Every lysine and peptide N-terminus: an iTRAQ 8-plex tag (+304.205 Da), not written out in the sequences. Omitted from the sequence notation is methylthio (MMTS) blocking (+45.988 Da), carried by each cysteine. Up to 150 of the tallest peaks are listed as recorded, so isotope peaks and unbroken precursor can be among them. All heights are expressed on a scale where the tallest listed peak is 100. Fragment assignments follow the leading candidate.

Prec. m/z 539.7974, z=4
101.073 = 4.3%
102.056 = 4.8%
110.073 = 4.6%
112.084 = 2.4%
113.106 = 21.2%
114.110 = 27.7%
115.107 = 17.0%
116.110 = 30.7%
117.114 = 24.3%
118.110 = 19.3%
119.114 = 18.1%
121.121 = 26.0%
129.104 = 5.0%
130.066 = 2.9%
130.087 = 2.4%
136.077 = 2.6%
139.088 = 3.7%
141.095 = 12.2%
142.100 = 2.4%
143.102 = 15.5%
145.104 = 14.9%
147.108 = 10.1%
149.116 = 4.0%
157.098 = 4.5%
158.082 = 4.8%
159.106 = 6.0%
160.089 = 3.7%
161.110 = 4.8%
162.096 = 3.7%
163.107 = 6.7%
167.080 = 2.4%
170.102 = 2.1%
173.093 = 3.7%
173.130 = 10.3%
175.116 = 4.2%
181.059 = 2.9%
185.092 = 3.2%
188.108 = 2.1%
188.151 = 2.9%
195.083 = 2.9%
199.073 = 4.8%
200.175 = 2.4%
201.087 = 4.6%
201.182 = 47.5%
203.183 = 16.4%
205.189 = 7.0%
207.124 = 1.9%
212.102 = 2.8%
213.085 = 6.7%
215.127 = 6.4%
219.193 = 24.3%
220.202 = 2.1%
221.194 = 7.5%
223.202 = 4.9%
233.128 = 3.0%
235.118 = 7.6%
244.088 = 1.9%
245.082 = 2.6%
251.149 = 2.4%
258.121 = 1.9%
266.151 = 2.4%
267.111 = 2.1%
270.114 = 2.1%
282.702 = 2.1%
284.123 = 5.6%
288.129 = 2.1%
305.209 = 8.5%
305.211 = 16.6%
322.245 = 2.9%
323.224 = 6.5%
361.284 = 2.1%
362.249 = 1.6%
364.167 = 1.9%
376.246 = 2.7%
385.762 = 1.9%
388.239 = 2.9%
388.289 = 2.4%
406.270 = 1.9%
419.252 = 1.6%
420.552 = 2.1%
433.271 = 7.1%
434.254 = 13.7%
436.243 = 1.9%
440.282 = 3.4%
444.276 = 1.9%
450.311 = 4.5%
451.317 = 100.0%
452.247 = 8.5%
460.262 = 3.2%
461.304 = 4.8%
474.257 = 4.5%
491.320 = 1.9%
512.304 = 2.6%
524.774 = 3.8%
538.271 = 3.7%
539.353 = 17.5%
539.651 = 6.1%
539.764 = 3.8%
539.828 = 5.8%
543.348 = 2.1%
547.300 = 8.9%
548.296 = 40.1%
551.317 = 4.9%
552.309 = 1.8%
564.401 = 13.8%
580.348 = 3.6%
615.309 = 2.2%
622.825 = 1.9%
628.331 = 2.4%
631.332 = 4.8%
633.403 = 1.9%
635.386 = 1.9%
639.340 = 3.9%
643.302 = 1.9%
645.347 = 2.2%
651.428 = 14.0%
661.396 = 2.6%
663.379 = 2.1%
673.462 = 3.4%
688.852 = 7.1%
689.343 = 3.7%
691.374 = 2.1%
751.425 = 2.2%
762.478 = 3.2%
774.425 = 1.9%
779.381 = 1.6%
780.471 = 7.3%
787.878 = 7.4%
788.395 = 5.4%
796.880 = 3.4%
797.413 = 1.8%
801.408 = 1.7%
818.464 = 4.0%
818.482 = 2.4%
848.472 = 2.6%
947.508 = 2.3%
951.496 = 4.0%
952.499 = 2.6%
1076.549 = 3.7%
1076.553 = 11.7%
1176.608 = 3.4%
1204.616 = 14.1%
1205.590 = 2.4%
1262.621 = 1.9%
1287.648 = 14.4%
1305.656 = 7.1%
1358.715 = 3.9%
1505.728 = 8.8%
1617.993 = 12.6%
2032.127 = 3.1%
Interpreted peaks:
451.317 y1
564.401 y2
282.702 y2++
651.428 y3
780.471 y4
434.254 b1
818.464 b4
947.508 b5
474.257 b5++
1076.553 b6
1204.616 b7
1305.656 b8
688.852 b9++
1505.728 b10
796.880 b11++
1287.648 b8-H2O
787.878 b11-H2O++
1176.608 a7
102.056 immonium E
305.211 tag ion
113.106 reporter
114.110 reporter
115.107 reporter
116.110 reporter
117.114 reporter
118.110 reporter
119.114 reporter
121.121 reporter
First choice: ELRDEEQTAESIK
Match probability: 0.99
Modified residues: only the fixed ones; Matched intensity: 42%; Bonds covered: 10 of 12; Source protein: DNA replication licensing factor MCM6 (MCM6, Q14566); Position in protein: 314-326; Species: Homo sapiens; Observed mass: 2155.160 Da; Order not fixed by the main ion series: L2-D4

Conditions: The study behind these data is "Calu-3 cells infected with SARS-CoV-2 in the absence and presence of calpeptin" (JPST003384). The sample is from Homo sapiens. Conditions of this sample: strain: Calu-3; material: cells. The digest was prepared with trypsin. MS/MS acquired on TripleTOF 5600.